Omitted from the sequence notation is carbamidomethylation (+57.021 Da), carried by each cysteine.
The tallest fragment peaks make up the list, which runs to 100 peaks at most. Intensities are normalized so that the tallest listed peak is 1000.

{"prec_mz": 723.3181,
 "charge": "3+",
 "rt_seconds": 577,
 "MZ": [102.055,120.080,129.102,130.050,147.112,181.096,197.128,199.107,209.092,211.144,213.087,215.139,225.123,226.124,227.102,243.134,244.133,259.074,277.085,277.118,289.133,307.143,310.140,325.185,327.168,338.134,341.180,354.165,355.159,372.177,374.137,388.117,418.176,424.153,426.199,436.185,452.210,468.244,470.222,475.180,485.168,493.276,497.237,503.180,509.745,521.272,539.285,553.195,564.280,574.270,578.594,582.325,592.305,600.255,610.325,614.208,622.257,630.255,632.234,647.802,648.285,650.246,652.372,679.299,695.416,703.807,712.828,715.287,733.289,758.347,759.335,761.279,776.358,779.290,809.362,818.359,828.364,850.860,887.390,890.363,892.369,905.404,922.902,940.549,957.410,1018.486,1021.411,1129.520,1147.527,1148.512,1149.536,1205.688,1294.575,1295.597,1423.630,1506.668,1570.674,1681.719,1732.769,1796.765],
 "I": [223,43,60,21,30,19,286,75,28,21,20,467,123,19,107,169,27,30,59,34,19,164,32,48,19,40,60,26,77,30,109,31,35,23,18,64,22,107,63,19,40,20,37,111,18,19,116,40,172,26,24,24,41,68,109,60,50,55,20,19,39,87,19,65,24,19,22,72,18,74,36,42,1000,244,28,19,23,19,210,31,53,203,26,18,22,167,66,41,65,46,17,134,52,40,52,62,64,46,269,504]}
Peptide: ELEPEM(+15.99)EFEIEPDKECK
Confidence: 99%
Chemical formula: C92H142N20O36S2
Calculated monoisotopic mass: 2166.9337 Da
Precursor mass error: -0.6 ppm
Explained intensity: 72%
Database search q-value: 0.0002
Stretches of unproven order: E1-L2, P4-E5, P12-D13
Labelled peaks: {"102.055": "a1", "120.080": "imm F", "129.102": "y1-H2O", "147.112": "y1", "199.107": "internal EP-CO", "209.092": "internal EP-H2O", "213.087": "internal PD", "215.139": "a2", "225.123": "b2-H2O", "226.124": "b2-H2O isotope", "227.102": "internal EP", "243.134": "b2", "259.074": "internal EM(+15.99)-H2O", "277.085": "internal EM(+15.99)", "277.118": "internal EF", "289.133": "y2-H2O", "307.143": "y2", "341.180": "internal PDK", "354.165": "b3-H2O", "372.177": "b3", "374.137": "internal PEM(+15.99)", "418.176": "y3-H2O", "424.153": "internal M(+15.99)EF", "436.185": "y3", "470.222": "internal EPDK", "503.180": "internal EPEM(+15.99)", "509.745": "y8++", "553.195": "internal EM(+15.99)EF", "564.280": "y4", "574.270": "y9++", "630.255": "internal PDKEC", "647.802": "y10++", "650.246": "internal PEM(+15.99)EF", "703.807": "y11-NH3++", "758.347": "y6-H2O", "759.335": "y6-NH3", "776.358": "y6", "779.290": "internal PEM(+15.99)EFE", "887.390": "y7-H2O", "905.404": "y7", "1018.486": "y8", "1021.411": "b8", "1129.520": "y9-H2O", "1147.527": "y9", "1423.630": "y11", "1506.668": "y12-CH4SO", "1570.674": "y12", "1681.719": "y13-H2O", "1732.769": "b14", "1796.765": "y14"}

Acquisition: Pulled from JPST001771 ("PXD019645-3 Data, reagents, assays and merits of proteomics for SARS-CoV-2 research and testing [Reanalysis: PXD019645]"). The study provides deep proteomes of cell line models used in SARS-CoV-2 research (Calu-3, Caco-2, ACE2-transfected A549, Vero E6) and follows proteome changes upon SARS-CoV-2 infection of Vero E6 cells. It also builds spectral libraries for DIA and PRM assays of viral proteins. Recorded for this sample: material: cells. Protease: trypsin. The measurements were made on Orbitrap Fusion Lumos.